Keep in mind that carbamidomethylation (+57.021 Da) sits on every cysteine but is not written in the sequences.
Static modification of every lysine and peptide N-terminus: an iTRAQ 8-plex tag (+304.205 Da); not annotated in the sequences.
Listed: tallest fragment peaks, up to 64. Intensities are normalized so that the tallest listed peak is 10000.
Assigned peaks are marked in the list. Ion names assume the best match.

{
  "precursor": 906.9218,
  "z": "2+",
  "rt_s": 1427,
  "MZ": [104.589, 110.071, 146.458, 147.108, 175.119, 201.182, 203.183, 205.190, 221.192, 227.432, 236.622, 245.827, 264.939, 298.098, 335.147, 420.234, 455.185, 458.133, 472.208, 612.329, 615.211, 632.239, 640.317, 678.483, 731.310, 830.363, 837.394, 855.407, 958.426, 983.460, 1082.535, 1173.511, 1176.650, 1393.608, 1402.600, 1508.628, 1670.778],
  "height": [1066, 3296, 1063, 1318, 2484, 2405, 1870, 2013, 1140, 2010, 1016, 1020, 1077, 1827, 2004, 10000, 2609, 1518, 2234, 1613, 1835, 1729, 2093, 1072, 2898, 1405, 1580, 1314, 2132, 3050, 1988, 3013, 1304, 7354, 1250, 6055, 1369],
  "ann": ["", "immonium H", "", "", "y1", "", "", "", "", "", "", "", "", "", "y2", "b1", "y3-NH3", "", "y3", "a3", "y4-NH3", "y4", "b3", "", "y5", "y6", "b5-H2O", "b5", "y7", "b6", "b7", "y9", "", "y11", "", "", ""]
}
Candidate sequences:
* DGYSQQVVCHCR, probability 99%
Formula: C67[13C]7H117N24[15N]O24S2
Calculated monoisotopic mass: 1811.8350 Da
Precursor error: -3.3 ppm
Matched intensity: 64%
Backbone bonds with an ion: 9 of 11
Order taken from the database: G2-Y3, S4-Q5

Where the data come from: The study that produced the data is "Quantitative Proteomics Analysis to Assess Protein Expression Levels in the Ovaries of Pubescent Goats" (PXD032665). Sample species: Capra hircus. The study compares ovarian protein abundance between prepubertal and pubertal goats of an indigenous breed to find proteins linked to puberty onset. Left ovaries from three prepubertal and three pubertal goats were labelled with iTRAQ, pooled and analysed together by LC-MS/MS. Sample details: strain: Anhui white goat; material: ovary; itraq mix: prepubertal and pubertal ovaries. Digestion protease: trypsin. Instrument: Q Exactive HF.